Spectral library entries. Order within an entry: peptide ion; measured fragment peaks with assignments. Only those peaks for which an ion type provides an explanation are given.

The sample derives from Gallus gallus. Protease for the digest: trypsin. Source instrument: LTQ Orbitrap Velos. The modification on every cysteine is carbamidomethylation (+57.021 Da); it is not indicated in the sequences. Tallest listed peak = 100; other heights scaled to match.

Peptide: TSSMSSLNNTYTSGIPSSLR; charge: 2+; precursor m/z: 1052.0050
productMz:136.076 intensity:3 label:Imm-Y
productMz:175.119 intensity:8 label:y1
productMz:258.108 intensity:6 label:b3-H2O
productMz:276.119 intensity:4 label:b3
productMz:288.100 intensity:1 label:internal-SSM-H2O
productMz:306.112 intensity:2 label:internal-SSM
productMz:375.234 intensity:3 label:y3
productMz:389.147 intensity:1 label:b4-H2O
productMz:462.268 intensity:3 label:y4
productMz:476.181 intensity:1 label:b5-H2O
productMz:542.291 intensity:1 label:y5-NH3
productMz:559.320 intensity:100 label:y5
productMz:672.400 intensity:1 label:y6
productMz:729.425 intensity:8 label:y7
productMz:816.456 intensity:13 label:y8
productMz:917.507 intensity:20 label:y9
productMz:1080.568 intensity:18 label:y10
productMz:1181.623 intensity:6 label:y11
productMz:1295.661 intensity:13 label:y12
productMz:1392.675 intensity:5 label:y13-NH3
productMz:1409.704 intensity:34 label:y13
productMz:1522.787 intensity:5 label:y14
productMz:1592.803 intensity:1 label:y15-NH3
productMz:1609.822 intensity:6 label:y15
productMz:1696.842 intensity:9 label:y16
Estimated confidence: very strong

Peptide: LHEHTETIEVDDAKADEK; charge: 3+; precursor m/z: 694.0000
productMz:102.056 intensity:22 label:Imm-E
productMz:110.072 intensity:35 label:Imm-H
productMz:129.102 intensity:100 label:y1-H2O
productMz:130.086 intensity:9 label:y1-NH3
productMz:147.113 intensity:53 label:y1
productMz:223.156 intensity:7 label:a2
productMz:251.150 intensity:48 label:b2
productMz:258.144 intensity:35 label:y2-H2O
productMz:276.156 intensity:44 label:y2
productMz:368.154 intensity:4 label:internal-EHT
productMz:380.191 intensity:16 label:b3
productMz:462.218 intensity:7 label:y4
productMz:472.237 intensity:9 label:b8-H2O^2
productMz:481.248 intensity:6 label:b8^2
productMz:495.741 intensity:8 label:y9^2
productMz:560.269 intensity:7 label:y10^2
productMz:661.353 intensity:16 label:y6
productMz:747.332 intensity:8 label:b6
productMz:776.372 intensity:15 label:y7
productMz:830.379 intensity:37 label:b7-H2O
productMz:848.389 intensity:45 label:b7
productMz:891.403 intensity:51 label:y8
productMz:902.914 intensity:24 label:b16^2
productMz:933.484 intensity:15 label:a8
productMz:961.465 intensity:6 label:b8
productMz:990.478 intensity:31 label:y9
productMz:1090.518 intensity:73 label:b9
productMz:1119.513 intensity:34 label:y10
productMz:1829.835 intensity:19 label:y16
Estimated confidence: very strong

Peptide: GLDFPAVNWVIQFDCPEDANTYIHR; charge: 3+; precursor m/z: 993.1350
productMz:101.071 intensity:7 label:Imm-Q
productMz:102.055 intensity:9 label:Imm-E
productMz:110.072 intensity:20 label:Imm-H
productMz:120.081 intensity:83 label:Imm-F
productMz:133.043 intensity:4 label:Imm-C(cam)
productMz:136.076 intensity:27 label:Imm-Y
productMz:141.102 intensity:4 label:internal-PA-CO
productMz:143.118 intensity:47 label:a2
productMz:159.091 intensity:5 label:Imm-W
productMz:169.097 intensity:14 label:internal-PA
productMz:171.113 intensity:45 label:b2
productMz:175.119 intensity:21 label:y1
productMz:201.123 intensity:9 label:internal-LD-CO
productMz:229.119 intensity:6 label:internal-LD
productMz:235.109 intensity:9 label:internal-DF-CO
productMz:242.149 intensity:9 label:internal-IQ
productMz:263.102 intensity:5 label:internal-DF
productMz:268.167 intensity:11 label:internal-PAV
productMz:286.139 intensity:100 label:b3
productMz:312.178 intensity:20 label:y2
productMz:382.206 intensity:12 label:internal-PAVN
productMz:391.159 intensity:3 label:internal-QFD
productMz:400.198 intensity:9 label:internal-VNW
productMz:405.214 intensity:20 label:a4
productMz:425.262 intensity:7 label:y3
productMz:433.212 intensity:3 label:b4
productMz:551.253 intensity:7 label:y9-NH3^2
productMz:568.288 intensity:6 label:internal-PAVNW
productMz:608.290 intensity:16 label:y10^2
productMz:667.354 intensity:12 label:internal-PAVNWV
productMz:688.305 intensity:5 label:y11^2
productMz:874.441 intensity:17 label:y7
productMz:874.860 intensity:4 label:y14-NH3^2
productMz:939.930 intensity:4 label:y15^2
productMz:989.474 intensity:11 label:y8
productMz:1118.543 intensity:7 label:y9
productMz:1215.559 intensity:24 label:y10
productMz:1264.589 intensity:14 label:y21-NH3^2
productMz:1273.104 intensity:50 label:y21^2
productMz:1375.581 intensity:20 label:y11
productMz:1490.624 intensity:5 label:y12
productMz:1637.691 intensity:17 label:y13
productMz:1765.742 intensity:14 label:y14
productMz:2278.047 intensity:22 label:y18
Estimated confidence: very strong

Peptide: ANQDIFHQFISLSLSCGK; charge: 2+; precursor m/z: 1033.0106
productMz:101.071 intensity:5 label:Imm-Q
productMz:110.072 intensity:8 label:Imm-H
productMz:120.081 intensity:14 label:Imm-F
productMz:129.103 intensity:12 label:y1-H2O
productMz:130.087 intensity:3 label:y1-NH3
productMz:147.113 intensity:8 label:y1
productMz:204.135 intensity:3 label:y2
productMz:364.165 intensity:5 label:y3
productMz:429.174 intensity:4 label:b4
productMz:451.197 intensity:6 label:y4
productMz:564.282 intensity:3 label:y5
productMz:651.312 intensity:6 label:y6
productMz:826.388 intensity:4 label:b7
productMz:954.437 intensity:4 label:b8
productMz:964.500 intensity:4 label:y9
productMz:1101.503 intensity:3 label:b9
productMz:1111.582 intensity:4 label:y10
productMz:1214.588 intensity:8 label:b10
productMz:1239.636 intensity:4 label:y11
productMz:1376.692 intensity:8 label:y12
productMz:1396.679 intensity:3 label:b12-H2O
productMz:1483.719 intensity:2 label:b13-H2O
productMz:1523.749 intensity:6 label:y13
productMz:2065.019 intensity:100 label:prec
Estimated confidence: very strong

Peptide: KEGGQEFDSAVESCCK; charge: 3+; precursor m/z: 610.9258
productMz:101.072 intensity:22 label:Imm-Q
productMz:102.055 intensity:19 label:Imm-E
productMz:120.081 intensity:85 label:Imm-F
productMz:129.102 intensity:77 label:y1-H2O
productMz:130.086 intensity:20 label:y1-NH3
productMz:133.043 intensity:14 label:Imm-C(cam)
productMz:147.113 intensity:42 label:y1
productMz:240.134 intensity:10 label:b2-H2O
productMz:307.143 intensity:29 label:y2
productMz:467.174 intensity:14 label:y3
productMz:489.712 intensity:6 label:b9^2
productMz:500.245 intensity:8 label:b5
productMz:554.205 intensity:65 label:y4
productMz:629.289 intensity:34 label:b6
productMz:665.234 intensity:14 label:y5-H2O
productMz:683.248 intensity:100 label:y5
productMz:776.353 intensity:12 label:b7
productMz:782.316 intensity:58 label:y6
productMz:853.352 intensity:14 label:y7
productMz:891.383 intensity:21 label:b8
productMz:940.378 intensity:13 label:y8
productMz:960.396 intensity:13 label:b9-H2O
productMz:978.419 intensity:15 label:b9
productMz:1031.442 intensity:11 label:b10-H2O
productMz:1049.452 intensity:54 label:b10
productMz:1055.411 intensity:10 label:y9
Estimated confidence: very strong